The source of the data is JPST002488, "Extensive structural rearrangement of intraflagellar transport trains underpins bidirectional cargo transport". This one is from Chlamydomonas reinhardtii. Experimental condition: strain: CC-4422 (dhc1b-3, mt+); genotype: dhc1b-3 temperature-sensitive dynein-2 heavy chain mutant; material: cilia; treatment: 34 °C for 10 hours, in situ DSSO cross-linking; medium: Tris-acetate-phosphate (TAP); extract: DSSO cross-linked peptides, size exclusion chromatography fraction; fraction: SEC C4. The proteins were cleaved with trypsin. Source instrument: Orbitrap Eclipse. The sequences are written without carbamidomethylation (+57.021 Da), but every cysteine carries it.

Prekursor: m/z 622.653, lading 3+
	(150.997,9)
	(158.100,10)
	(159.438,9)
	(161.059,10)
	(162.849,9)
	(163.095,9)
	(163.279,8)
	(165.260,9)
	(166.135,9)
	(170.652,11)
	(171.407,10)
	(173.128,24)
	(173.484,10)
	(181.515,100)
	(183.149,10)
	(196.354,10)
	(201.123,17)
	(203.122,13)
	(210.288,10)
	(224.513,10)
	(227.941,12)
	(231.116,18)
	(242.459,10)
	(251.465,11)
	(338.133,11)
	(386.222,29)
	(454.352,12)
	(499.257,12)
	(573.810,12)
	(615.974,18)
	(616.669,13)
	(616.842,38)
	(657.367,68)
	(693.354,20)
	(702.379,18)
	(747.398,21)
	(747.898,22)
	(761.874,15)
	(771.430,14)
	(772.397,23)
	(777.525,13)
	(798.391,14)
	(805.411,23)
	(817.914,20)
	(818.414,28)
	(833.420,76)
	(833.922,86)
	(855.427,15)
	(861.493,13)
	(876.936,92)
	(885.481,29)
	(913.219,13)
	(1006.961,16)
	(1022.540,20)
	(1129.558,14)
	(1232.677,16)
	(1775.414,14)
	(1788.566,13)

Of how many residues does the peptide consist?
A total of 17 residues.

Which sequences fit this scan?
LSGDFNPLHIDPQVSAR
Estimated confidence: very strong
Other possibilities: nothing close

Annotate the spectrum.
173.13: a2
201.12: b2
616.84: y11^2
657.37: y6
747.40: y13^2
747.90: y13^2 iso1
772.40: y7
833.42: y15^2
833.92: y15^2 iso1
876.94: y16^2
885.48: y8
1022.54: y9
1232.68: y11